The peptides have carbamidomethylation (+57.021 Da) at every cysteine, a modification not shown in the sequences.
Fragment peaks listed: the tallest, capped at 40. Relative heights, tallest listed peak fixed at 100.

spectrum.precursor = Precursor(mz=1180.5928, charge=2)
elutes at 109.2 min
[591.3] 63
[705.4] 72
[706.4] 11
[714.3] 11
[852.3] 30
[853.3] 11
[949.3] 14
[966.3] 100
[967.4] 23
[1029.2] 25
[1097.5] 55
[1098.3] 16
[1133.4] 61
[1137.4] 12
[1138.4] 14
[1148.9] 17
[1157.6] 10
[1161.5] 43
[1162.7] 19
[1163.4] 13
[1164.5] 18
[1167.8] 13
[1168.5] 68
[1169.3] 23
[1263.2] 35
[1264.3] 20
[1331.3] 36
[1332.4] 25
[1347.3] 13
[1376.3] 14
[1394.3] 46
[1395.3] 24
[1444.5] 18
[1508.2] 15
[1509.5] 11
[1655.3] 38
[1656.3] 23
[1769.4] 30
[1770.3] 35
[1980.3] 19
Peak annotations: {"591.3": "y5", "705.4": "y6", "852.3": "y7", "966.3": "y8", "1097.5": "y9", "1168.5": "y10", "1331.3": "y11", "1444.5": "y12", "1029.2": "b9", "1263.2": "b11", "1394.3": "b12", "1508.2": "b13", "1769.4": "b15", "949.3": "y8-NH3", "1376.3": "b12-H2O", "706.4": "y6 isotope", "853.3": "y7 isotope", "967.4": "y8 isotope", "1098.3": "y9 isotope", "1169.3": "y10 isotope", "1264.3": "b11 isotope", "1332.4": "y11 isotope", "1395.3": "b12 isotope", "1770.3": "b15 isotope"}
Likeliest peptide: GWEVLESDLYAMNFNPIISR[Label:13C(6)] - 0.99
Calculated mass: 2359.1614 Da | Error: +4.1 ppm | Cleavages seen: 8 of 19 | Organism: Mus musculus | Neutral mass: 2359.171 Da

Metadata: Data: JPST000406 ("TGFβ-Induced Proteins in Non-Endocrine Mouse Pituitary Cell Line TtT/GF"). Taxonomy: Mus musculus. Sample details: strain: TtT/GF; material: cultured cells; silac mix: vehicle (light) and SB431542 TGFβ receptor I inhibitor (heavy); fraction: fraction 2. The protease used was trypsin. Recorded on LTQ Orbitrap. Fragment m/z values are accurate only to about 0.5.